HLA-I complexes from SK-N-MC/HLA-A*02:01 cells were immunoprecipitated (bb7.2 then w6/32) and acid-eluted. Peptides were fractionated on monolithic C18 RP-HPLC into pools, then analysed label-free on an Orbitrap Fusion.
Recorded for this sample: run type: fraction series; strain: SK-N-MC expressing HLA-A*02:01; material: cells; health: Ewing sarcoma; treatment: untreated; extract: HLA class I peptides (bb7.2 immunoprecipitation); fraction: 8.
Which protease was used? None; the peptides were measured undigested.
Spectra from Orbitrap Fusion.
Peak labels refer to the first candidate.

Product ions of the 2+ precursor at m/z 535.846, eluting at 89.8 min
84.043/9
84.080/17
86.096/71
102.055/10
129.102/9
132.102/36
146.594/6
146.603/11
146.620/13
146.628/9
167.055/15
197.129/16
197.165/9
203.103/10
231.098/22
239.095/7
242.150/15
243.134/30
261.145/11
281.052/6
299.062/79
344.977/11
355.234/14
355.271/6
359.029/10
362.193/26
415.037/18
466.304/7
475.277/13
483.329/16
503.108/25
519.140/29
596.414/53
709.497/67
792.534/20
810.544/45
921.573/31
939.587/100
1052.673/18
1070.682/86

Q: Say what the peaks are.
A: 132.102 = y1, 261.145 = y2, 362.193 = y3, 475.277 = y4, 355.271 = b3, 483.329 = b4, 596.414 = b5, 709.497 = b6, 810.544 = b7, 939.587 = b8, 243.134 = y2-H2O, 466.304 = b4-NH3, 792.534 = b7-H2O, 921.573 = b8-H2O, 1070.682 = p, 203.103 = int TE-CO, 231.098 = int TE, 242.150 = int LQ, 355.234 = int ILQ, 84.043 = imm E-H2O, 84.080 = imm K-NH3, 86.096 = imm L/I, 102.055 = imm E

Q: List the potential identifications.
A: KILQIITEL
P(correct): 99%

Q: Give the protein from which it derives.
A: ATP-dependent RNA helicase DHX29 (DHX29, Q7Z478), residues 1355 to 1363.

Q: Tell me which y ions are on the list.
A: y1, y2, y3 and y4.

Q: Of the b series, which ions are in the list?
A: b3, b4, b5, b6, b7 and b8.